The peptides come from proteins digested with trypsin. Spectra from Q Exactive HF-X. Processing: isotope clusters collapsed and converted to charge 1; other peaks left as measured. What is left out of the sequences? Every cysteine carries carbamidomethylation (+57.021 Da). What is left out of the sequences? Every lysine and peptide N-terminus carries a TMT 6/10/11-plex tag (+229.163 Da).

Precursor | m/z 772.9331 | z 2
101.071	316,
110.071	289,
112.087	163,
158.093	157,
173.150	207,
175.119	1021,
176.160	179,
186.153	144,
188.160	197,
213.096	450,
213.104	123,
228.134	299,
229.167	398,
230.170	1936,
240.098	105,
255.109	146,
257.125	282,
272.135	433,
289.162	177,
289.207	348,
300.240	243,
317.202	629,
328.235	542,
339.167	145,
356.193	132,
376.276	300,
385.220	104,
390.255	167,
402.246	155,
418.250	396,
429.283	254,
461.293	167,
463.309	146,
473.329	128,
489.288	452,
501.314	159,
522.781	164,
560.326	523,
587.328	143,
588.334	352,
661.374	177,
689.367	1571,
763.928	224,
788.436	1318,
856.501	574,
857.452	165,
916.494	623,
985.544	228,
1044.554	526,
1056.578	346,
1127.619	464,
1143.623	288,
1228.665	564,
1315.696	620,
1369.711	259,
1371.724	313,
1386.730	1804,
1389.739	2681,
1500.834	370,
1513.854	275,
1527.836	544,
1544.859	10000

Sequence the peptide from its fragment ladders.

With a charge of 2+, the precursor at m/z 772.9331 amounts to 1543.852 Da as a neutral molecule.

Reading the y ions from the C-terminus, with water plus a proton (19.018) as the start:
y1 175.119: +156.101 = R
y2 289.162: +114.043 = N
y3 402.246: +113.084 = L/I
y4 501.314: +99.068 = V
y? 856.501: +355.187 = an open gap
y? 985.544: +129.043 = E
y? 1056.578: +71.034 = A
y? 1127.619: +71.041 = A
y? 1228.665: +101.046 = T
Step from the final y ion to the whole peptide (MH+): 316.19 = S with the terminal +229.16

b ladder from the N-terminus, baseline proton = 1.007:
b1 317.202: +316.195 = S with the terminal +229.16
b2 418.250: +101.048 = T
b3 489.288: +71.038 = A
b4 560.326: +71.038 = A
b5 689.367: +129.041 = E
b6 788.436: +99.069 = V
b7 916.494: +128.058 = Q
b8 1044.554: +128.060 = Q
b9 1143.623: +99.069 = V
Whole peptide (MH+, less water) minus the last b ion: 383.23 = an open gap

Peptide match STAAEVQQVLNR; calc. mass 1543.852 Da. Telling L from I takes more than these masses.

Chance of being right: 99%
Peak labels:
- imm. Q, 101.071
- imm. R-NH3, 112.087
- y1-NH3, 158.093
- y1, 175.119
- whole tag, 230.170
- y2-NH3, 272.135
- y2, 289.162
- a1, 289.207
- b1, 317.202
- int. VQQ, 356.193
- y3-NH3, 385.220
- a2, 390.255
- y3, 402.246
- b2, 418.250
- a3, 461.293
- b3, 489.288
- y4, 501.314
- b4, 560.326
- a5, 661.374
- b5, 689.367
- precursor-H2O++, 763.928
- b6, 788.436
- y7, 856.501
- b7, 916.494
- y8, 985.544
- b8, 1044.554
- y9, 1056.578
- y10, 1127.619
- b9, 1143.623
- y11, 1228.665
- precursor, 1544.859